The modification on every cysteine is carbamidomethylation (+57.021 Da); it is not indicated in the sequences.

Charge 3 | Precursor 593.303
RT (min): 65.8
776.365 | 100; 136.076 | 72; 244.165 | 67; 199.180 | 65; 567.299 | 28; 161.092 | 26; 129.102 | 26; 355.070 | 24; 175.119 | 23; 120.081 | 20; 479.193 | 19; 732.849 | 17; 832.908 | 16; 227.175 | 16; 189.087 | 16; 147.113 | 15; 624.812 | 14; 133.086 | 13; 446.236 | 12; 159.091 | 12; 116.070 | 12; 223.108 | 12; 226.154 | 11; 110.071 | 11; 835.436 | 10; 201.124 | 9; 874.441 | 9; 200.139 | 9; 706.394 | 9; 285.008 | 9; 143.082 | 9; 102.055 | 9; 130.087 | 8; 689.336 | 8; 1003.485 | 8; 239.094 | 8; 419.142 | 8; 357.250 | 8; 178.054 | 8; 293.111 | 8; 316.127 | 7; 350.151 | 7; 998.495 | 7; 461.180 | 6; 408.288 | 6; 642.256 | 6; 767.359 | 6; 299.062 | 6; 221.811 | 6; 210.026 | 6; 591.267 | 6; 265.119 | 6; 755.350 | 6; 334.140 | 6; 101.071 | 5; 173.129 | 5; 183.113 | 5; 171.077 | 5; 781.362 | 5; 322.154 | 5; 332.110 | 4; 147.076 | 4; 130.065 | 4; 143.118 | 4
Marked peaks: [(776.365, "y13²⁺"), (199.180, "a2"), (567.299, "y9²⁺"), (175.119, "y1"), (732.849, "y12²⁺"), (832.908, "y14²⁺"), (227.175, "b2"), (624.812, "y10²⁺"), (446.236, "y7²⁺"), (874.441, "y7-NH3"), (102.055, "immonium E"), (689.336, "y11²⁺"), (1003.485, "y8-NH3"), (419.142, "int(SSED)"), (767.359, "y13-H2O²⁺"), (332.110, "int(SED)")]
Plausible peptides: {"LLSSEDIEGMRLVCR": "99%"}
Modified residues: only the fixed ones
Molecular formula: C73H128N22O25S2
Calculated monoisotopic mass: 1776.8862 Da
Matched intensity: 37%
Organism: Homo sapiens

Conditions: Sample source (organism): Homo sapiens. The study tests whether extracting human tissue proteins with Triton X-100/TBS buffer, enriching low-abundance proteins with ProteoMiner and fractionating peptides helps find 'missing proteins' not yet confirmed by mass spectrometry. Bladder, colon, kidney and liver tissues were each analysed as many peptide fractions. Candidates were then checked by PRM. Conditions of this sample: material: colon tissue; method: LC-MS/MS, Q Exactive HF. Enzymatic digestion was performed using trypsin. MS2 fragmentation method: HCD.